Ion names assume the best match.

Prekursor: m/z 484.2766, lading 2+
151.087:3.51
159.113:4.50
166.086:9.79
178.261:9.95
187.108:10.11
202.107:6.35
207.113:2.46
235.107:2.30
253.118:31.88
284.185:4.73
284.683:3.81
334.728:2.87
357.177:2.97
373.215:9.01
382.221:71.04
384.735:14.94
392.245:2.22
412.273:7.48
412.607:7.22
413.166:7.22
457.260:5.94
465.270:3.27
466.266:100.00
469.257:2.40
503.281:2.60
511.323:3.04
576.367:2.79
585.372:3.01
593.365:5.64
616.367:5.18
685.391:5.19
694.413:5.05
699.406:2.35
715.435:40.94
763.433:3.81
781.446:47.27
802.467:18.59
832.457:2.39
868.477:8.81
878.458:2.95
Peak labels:
- 166.086: y1 +F
- 253.118: y2 +S
- 465.270: y4 +LV
- 593.365: y5 +K
- 694.413: y6 +T
- 781.446: y7 +S
- 868.477: y8 +S
- 187.108: b2 +VS
- 503.281: b5 +STK
- 616.367: b6 +L
- 715.435: b7 +V
- 802.467: b8 +S
- 235.107: y2-H2O
- 763.433: y7-H2O
- 382.221: y7-H2O++
- 357.177: b4-H2O
- 159.113: a2
Candidate peptides: {"VSSTKLVSF": "confident"}
Modifications: none
Molecular formula: C44H74N10O14
Monoisotopic mass: 966.5386 Da
Explained intensity: 56%
Source protein: Cation-independent mannose-6-phosphate receptor (IGF2R, P11717)
Position in protein: 2472-2480
Order not shown by the fragments: none

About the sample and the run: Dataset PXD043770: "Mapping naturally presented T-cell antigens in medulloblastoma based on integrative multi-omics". Origin (species): Homo sapiens. Conditions of this sample: material: brain tumor tissue; clinical group: medulloblastoma; extract: HLA class I immunoprecipitation (W6/32). Measurement was carried out with no protease digestion. Precursors were fragmented using CID; instrument: Orbitrap Fusion Lumos.